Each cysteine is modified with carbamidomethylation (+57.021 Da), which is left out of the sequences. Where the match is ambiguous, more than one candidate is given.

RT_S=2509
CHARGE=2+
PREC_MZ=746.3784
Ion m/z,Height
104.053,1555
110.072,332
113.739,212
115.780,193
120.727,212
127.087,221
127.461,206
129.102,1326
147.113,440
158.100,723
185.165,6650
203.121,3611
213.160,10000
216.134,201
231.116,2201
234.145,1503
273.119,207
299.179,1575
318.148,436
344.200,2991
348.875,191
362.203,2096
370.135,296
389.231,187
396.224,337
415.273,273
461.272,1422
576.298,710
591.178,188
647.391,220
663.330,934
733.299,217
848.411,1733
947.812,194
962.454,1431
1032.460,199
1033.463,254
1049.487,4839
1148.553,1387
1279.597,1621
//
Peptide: IVMVSNGQSDVGASK - 99%
Modified residues: none
Residues the ladder does not order: I1-V2, G7-Q8, G12-A13
What each peak is: 147.113 = y1; 234.145 = y2; 362.203 = y4; 461.272 = y5; 576.298 = y6; 663.330 = y7; 848.411 = y9; 962.454 = y10; 1049.487 = y11; 1148.553 = y12; 1279.597 = y13; 213.160 = b2; 344.200 = b3; 129.102 = y1-H2O; 216.134 = y2-H2O; 1032.460 = y11-NH3; 185.165 = a2; 203.121 = internal VM-CO; 231.116 = internal VM; 273.119 = internal GQS; 318.148 = internal MVS; 104.053 = M immonium; 1033.463 = y11-NH3+i

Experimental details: Proteins were proteolysed with trypsin. Instrument used: Q Exactive.